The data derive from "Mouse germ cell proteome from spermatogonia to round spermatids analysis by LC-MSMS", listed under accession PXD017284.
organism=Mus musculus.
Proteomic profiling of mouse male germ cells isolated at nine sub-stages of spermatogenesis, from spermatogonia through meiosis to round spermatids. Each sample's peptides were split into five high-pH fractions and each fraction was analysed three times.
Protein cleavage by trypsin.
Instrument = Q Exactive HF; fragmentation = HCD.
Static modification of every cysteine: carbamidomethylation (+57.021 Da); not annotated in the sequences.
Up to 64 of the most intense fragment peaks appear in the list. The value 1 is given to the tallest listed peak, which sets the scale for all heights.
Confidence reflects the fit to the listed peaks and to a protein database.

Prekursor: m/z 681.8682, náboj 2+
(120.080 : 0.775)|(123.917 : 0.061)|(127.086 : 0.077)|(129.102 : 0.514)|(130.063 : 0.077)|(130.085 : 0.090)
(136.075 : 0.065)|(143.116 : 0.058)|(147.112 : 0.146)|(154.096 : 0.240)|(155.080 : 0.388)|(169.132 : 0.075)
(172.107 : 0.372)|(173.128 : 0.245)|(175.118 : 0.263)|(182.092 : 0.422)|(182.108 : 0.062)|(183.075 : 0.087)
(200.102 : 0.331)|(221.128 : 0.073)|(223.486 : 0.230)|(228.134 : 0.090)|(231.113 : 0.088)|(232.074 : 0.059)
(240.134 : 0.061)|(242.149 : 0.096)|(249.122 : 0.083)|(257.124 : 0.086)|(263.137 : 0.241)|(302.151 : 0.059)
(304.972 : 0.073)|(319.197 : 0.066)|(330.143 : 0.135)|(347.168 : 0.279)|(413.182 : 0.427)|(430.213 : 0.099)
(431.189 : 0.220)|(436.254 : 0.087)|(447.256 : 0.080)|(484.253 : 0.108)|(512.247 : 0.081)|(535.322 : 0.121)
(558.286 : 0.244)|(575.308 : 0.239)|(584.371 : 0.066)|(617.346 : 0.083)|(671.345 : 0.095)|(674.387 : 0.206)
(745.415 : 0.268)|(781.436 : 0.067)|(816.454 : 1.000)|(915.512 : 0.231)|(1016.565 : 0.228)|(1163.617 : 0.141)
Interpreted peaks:
147.112 → y1
319.197 → y3
447.256 → y4
575.308 → y5
674.387 → y6
745.415 → y7
816.454 → y8
915.512 → y9
1016.565 → y10
200.102 → b2
347.168 → b3
129.102 → y1-18
130.085 → y1-17
558.286 → y5-17
182.092 → b2-18
183.075 → b2-17
330.143 → b3-17
430.213 → b4-18
431.189 → b4-17
671.345 → b7-18
172.107 → a2
221.128 → FT-28 internal
228.134 → VQ internal
231.113 → FT-18 internal
242.149 → VAA internal
249.122 → FT internal
257.124 → QQ internal
120.080 → Imm-F
Top hit: QAFTVAAVQQTAK (very high, 99%)
Molecular formula: C60H99N17O19; Monoisotopic mass: 1361.7303 Da; Precursor mass error: -6.2 ppm; Matched intensity: 65%; Bond coverage: 10 of 12; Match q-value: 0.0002; Organism: Mus musculus